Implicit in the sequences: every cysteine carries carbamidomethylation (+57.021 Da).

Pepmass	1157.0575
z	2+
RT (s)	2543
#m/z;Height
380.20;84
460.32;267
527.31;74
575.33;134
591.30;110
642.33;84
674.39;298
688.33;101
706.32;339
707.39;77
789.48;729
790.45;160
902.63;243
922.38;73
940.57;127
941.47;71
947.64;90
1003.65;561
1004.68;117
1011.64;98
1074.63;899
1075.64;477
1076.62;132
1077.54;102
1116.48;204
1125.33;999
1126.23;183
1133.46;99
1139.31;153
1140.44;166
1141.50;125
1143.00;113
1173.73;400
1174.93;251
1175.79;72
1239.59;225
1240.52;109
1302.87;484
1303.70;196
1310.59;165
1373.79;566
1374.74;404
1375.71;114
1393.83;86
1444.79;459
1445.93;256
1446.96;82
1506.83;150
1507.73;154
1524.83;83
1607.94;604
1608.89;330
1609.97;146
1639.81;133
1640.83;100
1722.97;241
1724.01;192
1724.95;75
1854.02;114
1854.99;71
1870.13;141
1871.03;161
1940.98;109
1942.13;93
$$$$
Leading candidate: PM(+15.99)GAAFDYAAEVATIDVDALTR
Certainty: 99%
PTMs: oxidation on M2
Theoretical neutral mass: 2312.0995 Da
Source protein: Catalase-peroxidase (katG, P9WIE5)
Residues: 57-78
Protein's organism: Mycobacterium tuberculosis
Neutral mass: 2312.100 Da
Order not fixed by the main ion series: P1-A4, A19-R22
Identified fragments: 460.32 is y4; 575.33 is y5; 591.30 is b6; 674.39 is y6; 688.33 is b7-H2O; 706.32 is b7; 707.39 is b7 M+1; 789.48 is y7; 790.45 is y7 M+1; 902.63 is y8; 922.38 is b9-H2O; 940.57 is b9; 941.47 is b9 M+1; 1003.65 is y9; 1004.68 is y9 M+1; 1011.64 is b10; 1074.63 is y10; 1075.64 is y10 M+1; 1140.44 is b11; 1141.50 is b11 M+1; 1173.73 is y11; 1239.59 is b12; 1240.52 is b12 M+1; 1302.87 is y12; 1303.70 is y12 M+1; 1310.59 is b13; 1373.79 is y13; 1374.74 is y13 M+1; 1444.79 is y14; 1445.93 is y14 M+1; 1506.83 is b15-H2O; 1524.83 is b15; 1607.94 is y15; 1608.89 is y15 M+1; 1639.81 is b16; 1640.83 is b16 M+1; 1722.97 is y16; 1724.01 is y16 M+1; 1854.02 is b18; 1854.99 is b18 M+1; 1870.13 is y17; 1871.03 is y17 M+1; 1940.98 is y18; 1942.13 is y18 M+1

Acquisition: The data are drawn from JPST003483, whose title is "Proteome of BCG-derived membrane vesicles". The sample material stems from Mycobacterium tuberculosis variant bovis BCG. Recorded for this sample: strain: BCG; material: membrane vesicles; extract: SDS-PAGE in-gel tryptic digest. Digestion of the proteins employed trypsin. The instrument was LTQ Orbitrap Velos Pro. MS2 resolution: low (0.5 m/z tolerance).